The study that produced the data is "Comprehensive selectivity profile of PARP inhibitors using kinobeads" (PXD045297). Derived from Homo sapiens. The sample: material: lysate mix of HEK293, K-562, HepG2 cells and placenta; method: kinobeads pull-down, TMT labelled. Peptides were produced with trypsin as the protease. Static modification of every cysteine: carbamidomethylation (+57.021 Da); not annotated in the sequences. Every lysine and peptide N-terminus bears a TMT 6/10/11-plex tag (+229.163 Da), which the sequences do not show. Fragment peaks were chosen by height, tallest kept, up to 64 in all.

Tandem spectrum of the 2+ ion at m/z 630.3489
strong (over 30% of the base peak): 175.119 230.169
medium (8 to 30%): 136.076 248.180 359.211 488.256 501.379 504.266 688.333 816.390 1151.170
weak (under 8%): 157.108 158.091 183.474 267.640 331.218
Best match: EEAEQLRR - 0.99
PTMs: only the fixed ones | Calculated mass: 1258.6833 Da | Precursor mass error: -0.0 ppm | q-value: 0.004 | Precursor neutral mass: 1258.683 Da | Residues whose order the peaks leave open: A3-E4
Annotated peaks:
175.119  y(1)
230.169  cleaved tag
688.333  b(4)
359.211  b(1)
488.256  b(2)
816.390  b(5)
331.218  y(2)
157.108  y(1)-18
158.091  y(1)-17